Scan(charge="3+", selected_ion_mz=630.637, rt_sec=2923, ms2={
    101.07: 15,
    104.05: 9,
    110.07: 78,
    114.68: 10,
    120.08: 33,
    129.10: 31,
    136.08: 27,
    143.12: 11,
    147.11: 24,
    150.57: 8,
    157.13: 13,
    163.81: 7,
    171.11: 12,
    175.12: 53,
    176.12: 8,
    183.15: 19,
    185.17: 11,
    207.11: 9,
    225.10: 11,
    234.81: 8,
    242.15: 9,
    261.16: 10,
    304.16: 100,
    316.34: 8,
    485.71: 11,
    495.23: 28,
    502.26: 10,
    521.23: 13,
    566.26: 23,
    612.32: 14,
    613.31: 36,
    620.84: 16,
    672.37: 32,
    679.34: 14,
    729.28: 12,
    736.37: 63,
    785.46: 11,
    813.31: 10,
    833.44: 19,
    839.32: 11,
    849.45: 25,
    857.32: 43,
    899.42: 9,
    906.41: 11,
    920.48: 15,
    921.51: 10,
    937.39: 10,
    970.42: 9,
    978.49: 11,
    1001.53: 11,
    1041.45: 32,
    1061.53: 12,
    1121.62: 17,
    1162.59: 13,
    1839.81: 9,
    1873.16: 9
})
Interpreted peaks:
- 101.07: Q immonium
- 104.05: M immonium
- 110.07: H immonium
- 129.10: y1-H2O
- 147.11: y1
- 242.15: AIG internal
- 261.16: y2
- 485.71: b8²⁺
- 495.23: y4
- 502.26: y5-CH4SO
- 521.23: b9²⁺
- 566.26: y5
- 672.37: y7-CH4SO
- 679.34: y6
- 729.28: b6
- 736.37: y7
- 785.46: y8-CH4SO
- 839.32: b7-H2O
- 849.45: y8
- 857.32: b7
- 920.48: y9
- 970.42: b8
- 1041.45: b9
Sequence: DMHPM[Oxidation]TQLAIGLASM[Oxidation]NK (more likely than not, 65%); DM[Oxidation]HPMTQLAIGLASM[Oxidation]NK (less likely, 35%)
The doubt is over which residue is modified.
Protein match: Citrate synthase 3, mitochondrial (CIT3, P43635) | Position in protein: 159-175 | Taxon: Saccharomyces cerevisiae | Observed mass: 1888.889 Da

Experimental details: Source organism: Saccharomyces cerevisiae. Conditions of this sample: material: mitochondria; genotype: wild type; method: Orbitrap Exploris 480, DDA positive mode. Digestion was done with trypsin. Tandem mass spectra were obtained by HCD.